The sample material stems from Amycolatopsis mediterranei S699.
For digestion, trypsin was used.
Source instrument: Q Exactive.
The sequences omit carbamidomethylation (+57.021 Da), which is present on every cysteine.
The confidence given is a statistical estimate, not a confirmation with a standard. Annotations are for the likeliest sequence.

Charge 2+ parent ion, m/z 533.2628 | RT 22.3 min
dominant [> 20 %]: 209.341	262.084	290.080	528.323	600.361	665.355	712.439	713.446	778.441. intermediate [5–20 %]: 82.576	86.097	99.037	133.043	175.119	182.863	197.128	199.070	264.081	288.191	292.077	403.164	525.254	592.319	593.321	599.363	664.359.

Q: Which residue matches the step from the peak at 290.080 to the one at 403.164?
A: The difference is 113.084, which corresponds to leucine or isoleucine (L/I), residue mass 113.084.

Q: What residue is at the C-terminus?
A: The residue is arginine (R).

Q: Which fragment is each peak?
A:
ion	m/z
y1	175.119
y5	592.319
b2	290.080
b3	403.164
y5-CH4SO	528.323
y6-CH4SO	599.363
a1	133.043
a2	262.084
L/I immonium	86.097

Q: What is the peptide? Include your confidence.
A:
* CELAAAM(ox)KR (99%)

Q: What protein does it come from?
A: Lysozyme C (LYZ, P00698, Gallus gallus), residues 24 to 32.

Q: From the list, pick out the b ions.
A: b2 and b3.

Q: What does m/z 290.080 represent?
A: The ion b2 accounts for m/z 290.080: the first 2 residues (CE), charge 1+.

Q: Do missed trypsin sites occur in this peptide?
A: Yes, 1; the enzyme did not cut after K8.